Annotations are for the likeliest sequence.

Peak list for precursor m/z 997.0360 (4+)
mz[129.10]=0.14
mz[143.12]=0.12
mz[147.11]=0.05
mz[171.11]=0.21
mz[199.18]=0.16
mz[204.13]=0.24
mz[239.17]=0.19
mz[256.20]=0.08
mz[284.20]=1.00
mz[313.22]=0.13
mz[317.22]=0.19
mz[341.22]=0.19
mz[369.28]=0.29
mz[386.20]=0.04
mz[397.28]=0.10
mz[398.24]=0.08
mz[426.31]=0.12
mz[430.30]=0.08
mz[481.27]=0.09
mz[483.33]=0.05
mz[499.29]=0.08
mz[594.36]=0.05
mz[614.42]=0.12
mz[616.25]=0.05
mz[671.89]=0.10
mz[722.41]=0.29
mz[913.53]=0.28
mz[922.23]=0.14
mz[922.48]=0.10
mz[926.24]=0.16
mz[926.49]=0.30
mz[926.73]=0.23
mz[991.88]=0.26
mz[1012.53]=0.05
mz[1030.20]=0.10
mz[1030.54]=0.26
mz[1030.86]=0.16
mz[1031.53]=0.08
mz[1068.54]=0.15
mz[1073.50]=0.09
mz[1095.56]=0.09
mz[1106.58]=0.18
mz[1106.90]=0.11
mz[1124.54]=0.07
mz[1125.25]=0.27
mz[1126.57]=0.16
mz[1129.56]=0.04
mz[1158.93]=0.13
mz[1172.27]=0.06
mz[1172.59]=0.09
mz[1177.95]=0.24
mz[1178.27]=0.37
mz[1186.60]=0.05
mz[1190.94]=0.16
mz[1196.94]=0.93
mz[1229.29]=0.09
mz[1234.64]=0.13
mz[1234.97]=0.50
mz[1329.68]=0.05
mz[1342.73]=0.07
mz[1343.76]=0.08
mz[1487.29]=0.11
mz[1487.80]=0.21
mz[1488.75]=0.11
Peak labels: 129.10 y1-H2O, 143.12 a2, 147.11 y1, 171.11 b2, 204.13 y2, 256.20 a3, 284.20 b3, 317.22 y3, 341.22 int. GIIG, 369.28 a4, 397.28 b4, 430.30 y4, 594.36 b7-H2O, 614.42 y6, 671.89 y13^2, 722.41 y14^2, 913.53 y9, 926.24 y35^4, 926.49 y35^4+i, 991.88 y27^3, 1012.53 b11, 1030.20 y28^3, 1030.54 y19-H2O^2, 1068.54 y29^3, 1125.25 y31^3, 1158.93 y32^3, 1177.95 y33^3, 1196.94 y34^3, 1234.64 y35^3, 1234.97 y35^3+i, 1487.29 y27^2, 1487.80 y27^2+i
Leading candidate: IGIIGGTGLDDPEILEGRTEKYVDTPFGKPSDALILGK (prob. 90%)
PTMs: none
Elemental formula: C179H290N44O58
Mass error: +1.3 ppm
Bonds covered: 17 of 37
From protein: S-methyl-5'-thioadenosine phosphorylase (MTAP, Q13126)
Location: 12-49
Protein's organism: Homo sapiens
Observed mass: 3984.115 Da
Order not fixed by the main ion series: I1-G2, G8-L9, P12-D24, P26-K29, P30-D32, A33-L34

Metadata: The biological material was derived from Homo sapiens. Protease for the digest: trypsin. Precursors were fragmented using HCD.